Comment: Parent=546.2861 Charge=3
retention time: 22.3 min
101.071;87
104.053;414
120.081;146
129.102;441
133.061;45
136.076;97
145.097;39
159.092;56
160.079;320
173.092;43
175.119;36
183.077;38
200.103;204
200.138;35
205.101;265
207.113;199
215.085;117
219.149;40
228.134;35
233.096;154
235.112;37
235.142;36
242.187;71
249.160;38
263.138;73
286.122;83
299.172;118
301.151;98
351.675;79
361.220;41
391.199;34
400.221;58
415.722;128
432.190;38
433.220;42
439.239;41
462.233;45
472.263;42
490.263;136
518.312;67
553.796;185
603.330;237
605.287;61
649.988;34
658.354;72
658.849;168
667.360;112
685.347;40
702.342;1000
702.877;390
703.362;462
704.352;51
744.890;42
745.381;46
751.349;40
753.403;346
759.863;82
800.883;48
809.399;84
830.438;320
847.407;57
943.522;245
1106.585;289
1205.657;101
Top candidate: MTAQVYLKPDEVSR
Chance of being right: 0.99
Alternative assignments: none close
Modifications: none
Formula: C71H117N19O23S
Calculated mass: 1635.8290 Da
Intensity explained: 71%
Bond coverage: 12 of 13
Protein match: Transcription termination/antitermination protein NusA (nusA, F0RCH8)
Residues: 306-319
Protein's organism: Cellulophaga lytica
Matched peaks: y_1 (175.12), y_3 (361.22), y_4 (490.26), y_5 (605.29), y_6 (702.34), y_6²⁺ (351.68), y_7 (830.44), y_7²⁺ (415.72), y_8 (943.52), y_8²⁺ (472.26), y_9 (1106.59), y_9²⁺ (553.80), y_10 (1205.66), y_10²⁺ (603.33), y_11²⁺ (667.36), y_12²⁺ (702.88), y_13²⁺ (753.40), b_2 (233.10), b_4 (432.19), y_11-H2O²⁺ (658.35), y_11-NH3²⁺ (658.85), y_13-NH3²⁺ (744.89), b_2-H2O (215.09), b_3-H2O (286.12), a_2 (205.10), int. TA-CO (145.10), int. TA (173.09), int. AQ (200.10), int. QV-CO (200.14), int. QV (228.13), int. LK (242.19), int. VY (263.14), int. AQV (299.17), int. TAQ (301.15), int. QVY (391.20), int. TAQV (400.22), int. AQVY (462.23), Imm-Q (101.07), Imm-M (104.05), Imm-Y (136.08)

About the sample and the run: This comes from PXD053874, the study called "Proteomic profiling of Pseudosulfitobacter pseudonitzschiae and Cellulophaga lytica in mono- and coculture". Species in the dataset: Cellulophaga lytica and Pseudosulfitobacter pseudonitzschiae. The study examines how coculture on agar affects the proteomes of the marine bacteria Pseudosulfitobacter pseudonitzschiae SW and Cellulophaga lytica PlyA2, which interact through microbial hitchhiking. Monocultures of each strain and cocultures were grown on rich marine agar, with four biological replicate plates per condition, and analysed by label-free shotgun proteomics. Experimental condition: material: cells from agar colonies; medium: RMAR agar (1.2% agar). Proteins were subjected to digestion with trypsin. The instrument was Orbitrap Exploris 480, and the fragmentation method was HCD.